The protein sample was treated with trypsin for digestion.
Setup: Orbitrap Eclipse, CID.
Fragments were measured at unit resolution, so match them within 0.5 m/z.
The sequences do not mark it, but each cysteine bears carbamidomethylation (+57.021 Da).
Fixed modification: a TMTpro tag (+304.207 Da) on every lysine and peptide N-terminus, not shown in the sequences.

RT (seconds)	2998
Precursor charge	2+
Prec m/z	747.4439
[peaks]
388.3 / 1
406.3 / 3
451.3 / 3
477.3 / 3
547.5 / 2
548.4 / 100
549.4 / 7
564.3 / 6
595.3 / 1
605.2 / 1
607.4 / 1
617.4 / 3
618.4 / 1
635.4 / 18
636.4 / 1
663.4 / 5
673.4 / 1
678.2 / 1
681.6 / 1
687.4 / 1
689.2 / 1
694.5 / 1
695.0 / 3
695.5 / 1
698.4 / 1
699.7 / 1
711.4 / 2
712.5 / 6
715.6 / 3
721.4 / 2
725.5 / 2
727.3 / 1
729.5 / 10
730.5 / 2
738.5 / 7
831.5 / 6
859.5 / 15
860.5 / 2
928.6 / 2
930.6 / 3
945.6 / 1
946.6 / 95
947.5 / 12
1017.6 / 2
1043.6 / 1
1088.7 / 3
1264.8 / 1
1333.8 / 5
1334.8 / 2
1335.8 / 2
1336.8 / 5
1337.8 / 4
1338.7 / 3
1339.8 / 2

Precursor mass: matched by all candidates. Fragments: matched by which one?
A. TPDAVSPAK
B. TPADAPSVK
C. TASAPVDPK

TASAPVDPK, listed as C. Series b and y, matched ions: 6 for A, 5 for B and 14 for C.

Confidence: 99%
Annotated peaks:
b1	406.3
y1	451.3
b2	477.3
y2	548.4
y2 M+1	549.4
b3	564.3
b4-H2O	617.4
b4-H2O M+1	618.4
b4	635.4
b4 M+1	636.4
y3	663.4
precursor-H2O^2	738.5
b6	831.5
y5	859.5
y5 M+1	860.5
y6	930.6
b7	946.6
b7 M+1	947.5
y7	1017.6
b8	1043.6
y8	1088.7